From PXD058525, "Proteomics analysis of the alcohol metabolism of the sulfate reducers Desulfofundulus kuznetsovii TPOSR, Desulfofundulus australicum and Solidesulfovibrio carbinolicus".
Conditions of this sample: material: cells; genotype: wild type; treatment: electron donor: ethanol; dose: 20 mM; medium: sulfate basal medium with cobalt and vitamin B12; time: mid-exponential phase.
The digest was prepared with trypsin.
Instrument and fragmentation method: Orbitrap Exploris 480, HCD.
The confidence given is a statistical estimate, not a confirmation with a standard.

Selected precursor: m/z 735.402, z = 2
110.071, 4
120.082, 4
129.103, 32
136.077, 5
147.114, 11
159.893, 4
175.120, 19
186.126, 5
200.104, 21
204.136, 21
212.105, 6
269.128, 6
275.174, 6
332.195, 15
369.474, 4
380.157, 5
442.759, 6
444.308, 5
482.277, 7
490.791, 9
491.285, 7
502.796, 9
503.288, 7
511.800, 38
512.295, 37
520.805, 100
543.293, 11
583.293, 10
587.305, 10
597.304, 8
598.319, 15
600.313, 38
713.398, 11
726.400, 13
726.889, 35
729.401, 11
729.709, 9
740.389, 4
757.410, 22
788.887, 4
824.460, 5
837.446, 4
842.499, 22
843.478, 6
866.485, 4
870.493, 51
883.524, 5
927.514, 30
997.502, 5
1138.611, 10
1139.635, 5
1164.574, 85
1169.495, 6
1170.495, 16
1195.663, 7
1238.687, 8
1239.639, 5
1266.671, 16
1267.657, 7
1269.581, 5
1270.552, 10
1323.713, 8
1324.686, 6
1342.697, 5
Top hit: RGEIMGLIGPNGAGK (confidence 99%)
Cleavages seen: 8 of 14; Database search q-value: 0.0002; From protein: High-affinity branched-chain amino acid ABC transporter ATP-binding protein LivG (livG, A0A4P6HQF4); Residues: 29-43
Fragment assignments:
870.493  b8
600.313  y7
726.889  p-17(2+)
129.103  y1-18
927.514  b9
842.499  a8
757.410  b7
204.136  y2
1266.671  b13
598.319  b12(2+)
332.195  y4
726.400  p-18(2+)
147.114  y1
713.398  y8
543.293  y6
1138.611  b11
583.293  y7-17
587.305  b5
275.174  y3
269.128  internal-GPN
1239.639  y13-17
186.126  y2-18
866.485  y10-17